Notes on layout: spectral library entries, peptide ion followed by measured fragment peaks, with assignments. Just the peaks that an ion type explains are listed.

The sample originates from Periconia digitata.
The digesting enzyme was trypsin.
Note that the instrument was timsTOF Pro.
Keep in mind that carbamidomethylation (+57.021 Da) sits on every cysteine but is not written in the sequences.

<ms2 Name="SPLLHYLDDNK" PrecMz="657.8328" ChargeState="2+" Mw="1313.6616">
<peak_mz>261.15 298.17 376.18 411.26 491.20 520.32 530.30 548.31 604.29 648.83 711.38 767.35 824.46 887.38 904.41 939.48 1017.49 1054.51 1130.57 1168.55 1227.62 1314.66</peak_mz>
<int>18 17 25 20 26 20 15 54 28 11 32 108 26 18 202 22 97 102 45 25 96 999</int>
<assignment>"y_2" "b_3" "y_3" "b_4" "y_4" "a_5" "b_5-H2O" "b_5" "y_5" "p-H2O 2+" "b_6" "y_6" "b_7" "y_7-NH3" "y_7" "b_8" "y_8" "b_9" "y_9" "b_10" "y_10" "p"</assignment>
</ms2>
ID confidence: 0.99